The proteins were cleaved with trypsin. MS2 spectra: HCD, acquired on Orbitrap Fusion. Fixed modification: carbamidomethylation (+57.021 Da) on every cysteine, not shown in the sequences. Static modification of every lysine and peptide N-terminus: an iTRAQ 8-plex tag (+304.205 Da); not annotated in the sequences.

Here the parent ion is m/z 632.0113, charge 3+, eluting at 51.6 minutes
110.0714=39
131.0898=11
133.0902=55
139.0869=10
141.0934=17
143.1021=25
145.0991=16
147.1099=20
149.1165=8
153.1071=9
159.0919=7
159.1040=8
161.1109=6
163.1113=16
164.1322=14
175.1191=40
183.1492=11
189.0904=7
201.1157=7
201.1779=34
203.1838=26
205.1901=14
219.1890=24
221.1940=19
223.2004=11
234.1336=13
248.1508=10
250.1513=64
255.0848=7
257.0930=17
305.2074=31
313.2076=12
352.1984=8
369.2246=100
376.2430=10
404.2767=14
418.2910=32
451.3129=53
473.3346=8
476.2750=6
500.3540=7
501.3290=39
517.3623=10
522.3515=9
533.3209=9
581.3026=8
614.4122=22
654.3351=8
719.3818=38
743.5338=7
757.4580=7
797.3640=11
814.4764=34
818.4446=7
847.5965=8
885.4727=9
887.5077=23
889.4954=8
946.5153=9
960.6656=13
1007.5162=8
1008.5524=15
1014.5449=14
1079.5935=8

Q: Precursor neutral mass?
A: Multiplying (m/z − 1.00728) by 3 gives a neutral mass of 1893.012 Da.

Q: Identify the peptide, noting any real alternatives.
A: PVLASDPLSEPDPPR (confidence 0.99)

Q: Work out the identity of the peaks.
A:
175.1191  y1
352.1984  y3-NH3
369.2246  y3
473.3346  a2
501.3290  b2
581.3026  y5
614.4122  b3
797.3640  y7
887.5077  b6
1007.5162  y9

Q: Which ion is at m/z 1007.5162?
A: That peak, m/z 1007.5162, is y9: the last 9 residues (PLSEPDPPR), charge 1+.

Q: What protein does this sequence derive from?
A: Titin (A0A480SN35), residues 13564 to 13578; the same sequence is also encoded elsewhere (other genes: 19).

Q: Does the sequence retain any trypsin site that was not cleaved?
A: None present.

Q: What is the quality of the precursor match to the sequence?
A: The error is -1.6 ppm, given a calculated m/z of 632.0123.